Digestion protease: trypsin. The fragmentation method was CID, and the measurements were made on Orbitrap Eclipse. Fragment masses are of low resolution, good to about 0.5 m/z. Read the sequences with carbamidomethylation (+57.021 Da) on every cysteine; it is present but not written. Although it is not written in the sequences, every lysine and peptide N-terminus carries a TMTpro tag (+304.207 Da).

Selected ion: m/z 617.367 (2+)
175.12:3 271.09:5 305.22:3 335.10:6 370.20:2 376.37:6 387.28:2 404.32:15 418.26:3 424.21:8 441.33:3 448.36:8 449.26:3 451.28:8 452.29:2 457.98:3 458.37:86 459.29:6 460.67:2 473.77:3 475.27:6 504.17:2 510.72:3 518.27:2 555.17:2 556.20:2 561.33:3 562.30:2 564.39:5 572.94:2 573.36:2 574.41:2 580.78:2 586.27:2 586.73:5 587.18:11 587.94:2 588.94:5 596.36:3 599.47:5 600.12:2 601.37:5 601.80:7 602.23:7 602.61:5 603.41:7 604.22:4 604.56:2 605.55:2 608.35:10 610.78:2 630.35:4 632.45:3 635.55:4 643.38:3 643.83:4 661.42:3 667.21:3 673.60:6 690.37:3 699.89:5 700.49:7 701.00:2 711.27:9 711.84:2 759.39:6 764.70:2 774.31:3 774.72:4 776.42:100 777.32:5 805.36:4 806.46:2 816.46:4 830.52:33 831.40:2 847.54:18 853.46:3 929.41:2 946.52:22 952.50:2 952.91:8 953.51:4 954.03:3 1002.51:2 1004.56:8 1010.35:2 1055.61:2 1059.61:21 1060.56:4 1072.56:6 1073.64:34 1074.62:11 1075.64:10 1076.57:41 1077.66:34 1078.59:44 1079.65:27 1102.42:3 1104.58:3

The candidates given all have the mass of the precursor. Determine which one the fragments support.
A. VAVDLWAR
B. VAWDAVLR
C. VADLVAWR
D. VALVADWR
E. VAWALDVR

It is B, VAWDAVLR.

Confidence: high
Identified fragments: 175.12 y1+, 387.28 y3+, 458.37 y4+, 573.36 y5+, 830.52 y7+, 404.32 b1+, 475.27 b2+, 661.42 b3+, 776.42 b4+, 847.54 b5+, 946.52 b6+, 1059.61 b7+, 441.33 y4-NH3+, 643.38 b3-H2O+, 376.37 a1+, 608.35 parent-H2O++, 459.29 y4+ M+1, 777.32 b4+ M+1, 831.40 y7+ M+1, 1060.56 b7+ M+1